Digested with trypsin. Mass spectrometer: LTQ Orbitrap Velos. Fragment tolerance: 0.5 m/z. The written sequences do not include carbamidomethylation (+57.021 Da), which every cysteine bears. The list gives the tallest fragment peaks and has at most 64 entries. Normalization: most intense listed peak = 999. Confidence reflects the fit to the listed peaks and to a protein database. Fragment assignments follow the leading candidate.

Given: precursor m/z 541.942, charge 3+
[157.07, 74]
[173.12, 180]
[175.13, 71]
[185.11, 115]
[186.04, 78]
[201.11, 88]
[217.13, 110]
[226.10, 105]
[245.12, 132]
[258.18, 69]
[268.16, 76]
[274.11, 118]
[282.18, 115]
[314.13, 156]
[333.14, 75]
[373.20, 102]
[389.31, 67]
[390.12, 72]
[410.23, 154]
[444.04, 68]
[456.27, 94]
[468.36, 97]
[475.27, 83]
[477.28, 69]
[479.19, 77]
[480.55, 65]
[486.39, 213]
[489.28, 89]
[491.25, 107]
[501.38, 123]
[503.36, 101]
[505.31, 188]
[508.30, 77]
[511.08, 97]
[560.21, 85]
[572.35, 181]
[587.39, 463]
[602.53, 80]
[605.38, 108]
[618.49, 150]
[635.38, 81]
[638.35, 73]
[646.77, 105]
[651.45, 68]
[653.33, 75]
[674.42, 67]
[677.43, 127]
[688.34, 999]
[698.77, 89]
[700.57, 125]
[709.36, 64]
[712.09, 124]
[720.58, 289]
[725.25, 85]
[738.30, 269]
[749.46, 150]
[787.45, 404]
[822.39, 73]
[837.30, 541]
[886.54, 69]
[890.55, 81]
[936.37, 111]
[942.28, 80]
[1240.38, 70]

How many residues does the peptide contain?
A total of 15 residues.

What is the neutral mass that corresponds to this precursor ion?
1622.804 Da, the result of (m/z minus 1.00728) times 3.

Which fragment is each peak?
486.39	y4
587.39	y5 +T
688.34	y6 +T
787.45	y7 +V
886.54	y8 +V
444.04	y8^2+
501.38	y9^2+ +D
618.49	y11^2+ +YA
646.77	y12^2+ +G
720.58	y13^2+ +F
185.11	b2 +SP
389.31	b4 +FG
738.30	b7 +YAD
837.30	b8 +V
936.37	b9 +V
314.13	b3-18
605.38	b6-18
410.23	b8-18^2+
157.07	a2

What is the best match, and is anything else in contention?
SPFGYADVVTTTTHK, firm

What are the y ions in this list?
y4, y5, y6, y7, y8, y9, y11, y12 and y13.

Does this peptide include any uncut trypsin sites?
None.